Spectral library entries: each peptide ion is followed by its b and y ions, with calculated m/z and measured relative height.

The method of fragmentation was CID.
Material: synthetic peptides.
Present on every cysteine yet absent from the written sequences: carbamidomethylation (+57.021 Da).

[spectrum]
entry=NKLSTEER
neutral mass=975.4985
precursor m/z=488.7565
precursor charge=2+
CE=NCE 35
M/Z;RelativeIntensity;ion
734.368;1000;y6
621.284;893;y5
356.229;329;b3
243.145;263;b2
304.162;219;y2
673.352;139;b6
431.735;134;y7(2+)
433.204;94;y3
534.252;74;y4
443.261;71;b4
175.119;42;y1
802.394;38;b7
544.309;9;b5
311.146;4;y5(2+)
222.134;3;b4(2+)
862.463;1;y7

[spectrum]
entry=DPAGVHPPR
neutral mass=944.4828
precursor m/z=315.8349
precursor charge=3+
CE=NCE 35
M/Z;RelativeIntensity;ion
367.209;1000;y7(2+)
331.690;288;y6(2+)
185.116;279;y3(2+)
213.087;116;b2
369.224;107;y3
284.124;102;b3
415.735;89;y8(2+)
289.140;81;b6(2+)
253.645;78;y4(2+)
303.180;42;y5(2+)
272.172;23;y2
577.273;18;b6
175.119;18;y1
341.146;12;b4
337.666;10;b7(2+)
440.214;10;b5
386.193;7;b8(2+)
506.283;7;y4
136.589;1;y2(2+)
605.352;1;y5

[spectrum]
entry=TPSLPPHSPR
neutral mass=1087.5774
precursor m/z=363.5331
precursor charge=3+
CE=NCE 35
M/Z;RelativeIntensity;ion
345.688;1000;y6(2+)
445.746;745;y8(2+)
494.272;402;y9(2+)
199.108;306;b2
496.263;142;y4
496.277;142;b5
402.230;130;y7(2+)
690.368;100;y6
593.315;71;y5
593.329;71;b6
359.204;51;y3
272.172;50;y2
248.635;48;y4(2+)
175.119;45;y1
399.224;42;b4
297.161;38;y5(2+)
286.140;28;b3
409.214;26;b8(2+)
457.740;12;b9(2+)
803.452;2;y7
180.106;1;y3(2+)
730.388;1;b7
890.484;1;y8

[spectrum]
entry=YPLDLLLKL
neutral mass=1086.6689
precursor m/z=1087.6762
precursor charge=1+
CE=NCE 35
M/Z;RelativeIntensity;ion
956.582;1000;b8
828.487;857;b7
715.403;724;b6
602.318;162;b5
489.234;161;b4
599.449;153;y5
714.476;116;y6
827.560;74;y7
486.365;45;y4
374.207;34;b3
924.613;34;y8
373.281;15;y3

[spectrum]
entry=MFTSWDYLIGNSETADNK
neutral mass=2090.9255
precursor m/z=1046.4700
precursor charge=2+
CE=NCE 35
M/Z;RelativeIntensity;ion
935.406;1000;y9
1157.534;264;b9
1161.575;180;y11
878.385;160;y8
1439.665;129;y13
1324.638;123;y12
764.342;103;y7
548.267;99;y5
768.302;62;b6
1214.555;56;b10
907.416;52;y16(2+)
931.365;48;b7
376.183;40;y3
1328.598;39;b11
447.220;36;y4
1625.744;35;y14
677.310;34;y6
1831.784;29;b16
1716.757;29;b15
1544.673;26;b13
1415.630;25;b12
1712.776;24;y15
653.275;20;b5
1645.720;19;b14
1813.824;13;y16
380.164;11;b3
813.376;10;y14(2+)
1945.827;7;b17
468.207;6;y9(2+)
467.196;4;b4
581.291;4;y11(2+)
720.336;3;y13(2+)
1048.491;2;y10
1960.892;1;y17

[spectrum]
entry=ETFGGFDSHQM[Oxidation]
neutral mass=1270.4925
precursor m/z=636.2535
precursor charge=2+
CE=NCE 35
M/Z;RelativeIntensity;ion
521.208;1000;y9(2+)
894.341;498;y8
518.203;439;y4
780.298;370;y6
837.320;354;y7
431.171;213;y3
1106.454;152;b10
1041.409;151;y9
447.674;119;y8(2+)
294.112;77;y2
553.731;55;b10(2+)
754.304;55;b7
571.732;35;y10(2+)
492.209;28;b5
390.653;27;y6(2+)
978.395;25;b9
231.098;22;b2
378.166;22;b3
435.187;21;b4
489.701;18;b9(2+)
841.336;11;b8
419.163;10;y7(2+)
633.230;3;y5
317.118;2;y5(2+)
1142.457;1;y10
639.277;1;b6

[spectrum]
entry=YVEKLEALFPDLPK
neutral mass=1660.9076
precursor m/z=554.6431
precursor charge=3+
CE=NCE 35
M/Z;RelativeIntensity;ion
569.329;1000;y5
700.395;853;y12(2+)
716.398;474;y6
946.524;292;b8
358.703;250;y6(2+)
833.440;219;b7
473.766;206;b8(2+)
285.168;182;y5(2+)
547.300;120;b9(2+)
263.139;93;b2
749.929;89;y13(2+)
1093.593;82;b9
417.224;78;b7(2+)
357.250;63;y3
829.482;48;y7
762.403;44;b6
450.763;39;y8(2+)
635.874;35;y11(2+)
244.166;33;y2
472.277;31;y4
520.277;24;b4
415.245;21;y7(2+)
709.882;19;b12(2+)
900.519;18;y8
381.705;17;b6(2+)
392.182;16;b3
653.340;13;b11(2+)
633.361;12;b5
758.408;5;b13(2+)
515.284;4;y9(2+)
1142.646;4;y10
1029.562;3;y9
595.826;3;b10(2+)
1305.672;3;b11
317.184;1;b5(2+)
1190.646;1;b10